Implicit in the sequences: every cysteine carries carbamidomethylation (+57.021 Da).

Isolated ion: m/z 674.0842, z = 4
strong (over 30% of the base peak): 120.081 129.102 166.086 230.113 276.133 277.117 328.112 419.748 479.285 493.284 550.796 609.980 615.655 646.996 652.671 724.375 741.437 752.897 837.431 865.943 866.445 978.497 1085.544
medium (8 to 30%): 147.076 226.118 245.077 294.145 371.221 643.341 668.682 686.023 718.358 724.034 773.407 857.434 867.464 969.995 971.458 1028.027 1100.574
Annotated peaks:
120.081 immonium F
166.086 y1
226.118 internal PQ
230.113 internal TQ
245.077 internal DE
276.133 y2-H2O
277.117 y2-NH3
294.145 y2
371.221 b7 2+
419.748 b8 2+
493.284 b9 2+
550.796 b10 2+
609.980 b17 3+
652.671 b18 3+
724.034 b20 3+
724.375 b20 3+ isotope
741.437 b7
773.407 b14 2+
837.431 b15 2+
857.434 b16-NH3 2+
865.943 b16 2+
866.445 b16 2+ isotope
969.995 b18-NH3 2+
978.497 b18 2+
1028.027 b19 2+
1085.544 b20 2+
1100.574 b10
Top candidate: KSRVVGNPFDSKTEQGPQVDETQF
P(correct): 0.99
Elemental formula: C116H181N33O41
Calculated monoisotopic mass: 2692.3093 Da
Precursor error: -0.6 ppm
Intensity explained: 74%
Bond coverage: 13 of 23
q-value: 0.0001
Source protein: Aldehyde dehydrogenase, mitochondrial (ALDH2, P05091)
Protein positions: 344-367
Order not fixed by the main ion series: K1-N7, S11-E14, E21-T22

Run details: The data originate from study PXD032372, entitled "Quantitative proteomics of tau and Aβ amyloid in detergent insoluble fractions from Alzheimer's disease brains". The material is from Homo sapiens. Conditions of this sample: material: frontal cortex; clinical group: Alzheimer's disease. The peptides come from proteins digested with Lys-N. Fragmentation: HCD; instrument: Orbitrap Eclipse.